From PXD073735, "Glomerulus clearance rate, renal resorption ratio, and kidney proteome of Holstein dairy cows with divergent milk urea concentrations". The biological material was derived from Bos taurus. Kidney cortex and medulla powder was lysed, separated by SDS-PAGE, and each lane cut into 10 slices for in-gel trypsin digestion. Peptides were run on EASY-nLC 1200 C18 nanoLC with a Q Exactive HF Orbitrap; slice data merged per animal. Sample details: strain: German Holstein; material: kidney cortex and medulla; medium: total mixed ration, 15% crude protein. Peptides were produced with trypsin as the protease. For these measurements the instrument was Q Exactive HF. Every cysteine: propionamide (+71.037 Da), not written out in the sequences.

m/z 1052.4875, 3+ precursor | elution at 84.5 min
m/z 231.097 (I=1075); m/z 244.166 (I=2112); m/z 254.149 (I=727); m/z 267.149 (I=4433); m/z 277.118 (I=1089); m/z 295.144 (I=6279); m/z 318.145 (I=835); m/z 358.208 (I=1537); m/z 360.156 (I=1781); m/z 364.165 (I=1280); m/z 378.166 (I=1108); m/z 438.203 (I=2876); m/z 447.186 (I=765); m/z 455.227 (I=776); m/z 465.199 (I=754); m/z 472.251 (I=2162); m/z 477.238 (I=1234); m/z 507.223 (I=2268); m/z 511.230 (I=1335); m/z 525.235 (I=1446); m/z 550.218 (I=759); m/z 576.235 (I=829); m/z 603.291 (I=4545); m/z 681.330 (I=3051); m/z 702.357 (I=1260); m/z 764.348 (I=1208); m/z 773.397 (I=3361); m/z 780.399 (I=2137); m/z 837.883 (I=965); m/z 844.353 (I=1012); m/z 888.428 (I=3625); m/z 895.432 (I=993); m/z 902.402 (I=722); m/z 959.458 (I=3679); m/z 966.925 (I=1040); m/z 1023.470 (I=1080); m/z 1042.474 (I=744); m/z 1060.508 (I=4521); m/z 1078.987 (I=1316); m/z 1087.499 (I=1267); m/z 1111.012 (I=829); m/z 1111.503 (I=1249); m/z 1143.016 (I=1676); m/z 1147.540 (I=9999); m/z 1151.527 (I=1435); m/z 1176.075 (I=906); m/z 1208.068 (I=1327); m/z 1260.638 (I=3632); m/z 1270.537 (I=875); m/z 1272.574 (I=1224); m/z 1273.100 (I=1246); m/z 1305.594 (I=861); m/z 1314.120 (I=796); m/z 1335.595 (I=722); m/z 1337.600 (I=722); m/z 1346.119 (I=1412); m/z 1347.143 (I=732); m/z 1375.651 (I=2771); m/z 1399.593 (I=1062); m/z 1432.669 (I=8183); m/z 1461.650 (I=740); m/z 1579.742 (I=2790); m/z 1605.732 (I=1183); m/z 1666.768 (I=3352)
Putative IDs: {"FSTEFELQQLEEFKENNM[Oxidation]DVGFGSGTR": "probable, 90%"}
PTMs: oxidation on M18
Formula: C137H203N35O49S
Mass error: +6.9 ppm
Share of listed intensity explained: 27%
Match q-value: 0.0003
Protein: Aminopeptidase N (ANPEP, P79098)
Order not fixed by the main ion series: F1-E4, G21-F22, G23-R27
Peak labels: 318.15 b3-H2O, 360.16 TEF-H2O internal, 378.17 TEF internal, 447.19 b4-H2O, 465.20 b4, 477.24 y5, 681.33 y7, 764.35 y14++, 780.40 y8, 837.88 y15++, 895.43 y9, 902.40 y16++, 966.93 y17++, 1023.47 y18++, 1042.47 y10, 1078.99 y19-NH3++, 1087.50 y19++, 1143.02 y20-NH3++, 1151.53 y20++, 1176.08 y21-CH4SO++, 1208.07 y21++, 1270.54 y12, 1272.57 y22++, 1314.12 y23-CH4SO++, 1335.60 b11-NH3, 1337.60 y23-NH3++, 1346.12 y23++, 1399.59 y13